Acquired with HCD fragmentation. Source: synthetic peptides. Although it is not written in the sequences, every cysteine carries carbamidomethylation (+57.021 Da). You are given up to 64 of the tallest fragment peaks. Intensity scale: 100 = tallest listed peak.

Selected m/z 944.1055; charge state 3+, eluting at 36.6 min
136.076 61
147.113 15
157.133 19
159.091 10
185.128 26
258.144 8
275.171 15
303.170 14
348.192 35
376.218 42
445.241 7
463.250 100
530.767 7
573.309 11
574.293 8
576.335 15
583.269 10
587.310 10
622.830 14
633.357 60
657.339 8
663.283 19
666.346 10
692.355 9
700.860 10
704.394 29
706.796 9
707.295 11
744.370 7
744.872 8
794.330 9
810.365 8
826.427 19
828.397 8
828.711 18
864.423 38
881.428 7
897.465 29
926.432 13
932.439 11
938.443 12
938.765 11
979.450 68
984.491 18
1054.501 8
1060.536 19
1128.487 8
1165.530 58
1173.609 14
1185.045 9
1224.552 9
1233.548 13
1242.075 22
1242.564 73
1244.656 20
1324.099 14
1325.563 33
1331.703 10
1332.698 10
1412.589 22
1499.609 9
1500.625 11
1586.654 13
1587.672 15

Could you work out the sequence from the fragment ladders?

Taking the precursor at m/z 944.1055 with its charge of 3+, we get a neutral mass of 2829.295 Da.

The y series is read from the C-terminus and starts from water plus a proton (19.018):
y1 147.113: +128.095 = K
y2 275.171: +128.058 = Q
y3 376.218: +101.047 = T
y4 463.250: +87.032 = S
y5 576.335: +113.085 = L/I
y6 633.357: +57.022 = G
y7 704.394: +71.037 = A
y8 864.423: +160.029 = C(+57.02)
y9 979.450: +115.027 = D
y10 1165.530: +186.080 = W
y11 1325.563: +160.033 = C(+57.02)
y12 1412.589: +87.026 = S
y14 1586.654: +174.065 = maybe S + S
Mass difference, last y ion to MH+: 1243.65 = a gap (residues unknown)

b series (read from the N-terminus; start 1.007, a proton):
b2 185.128: +184.121 = a gap that could be A + L/I
b3 348.192: +163.064 = Y
b4 445.241: +97.049 = P
b 573.309: +128.068 = a gap that could be Q, or A + G
b 1060.536: +487.227 = a gap (residues unknown)
b 1173.609: +113.073 = L/I
b 1244.656: +71.047 = A

That gives (184.121 Da)YP(128.068 Da)(487.227 Da)LA(174.065 Da)SCWDCAGLSTQK; these steps do not settle the rest. Any L could be I.

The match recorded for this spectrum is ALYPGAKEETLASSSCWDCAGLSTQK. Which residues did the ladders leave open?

The gap of 184.121 is AL, calculated 184.121.
The gap of 128.068 is GA, calculated 128.059.
The gap of 487.227 is KEET, calculated 487.228.
The gap of 174.065 is SS, calculated 174.064.
The whole peptide comes to 2829.295 Da, against 2829.295 measured.

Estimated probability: 99%
Identified fragments:
136.076 immonium Y
147.113 y(1)
157.133 a(2)
159.091 immonium W
185.128 b(2)
258.144 y(2)-NH3
275.171 y(2)
348.192 b(3)
376.218 y(3)
445.241 b(4)
463.250 y(4)
530.767 b(10)^2
573.309 b(6)
576.335 y(5)
583.269 y(10)^2
587.310 b(11)^2
622.830 b(12)^2
633.357 y(6)
657.339 b(13)-H2O^2
663.283 y(11)^2
666.346 b(13)^2
700.860 b(14)-H2O^2
704.394 y(7)
706.796 y(12)^2
707.295 y(12)^2 M+1
744.370 b(15)-H2O^2
744.872 b(15)-H2O^2 M+1
864.423 y(8)
926.432 b(17)^2
979.450 y(9)
1060.536 b(10)
1165.530 y(10)
1173.609 b(11)
1233.548 y(23)-NH3^2
1244.656 b(12)
1325.563 y(11)
1412.589 y(12)
1586.654 y(14)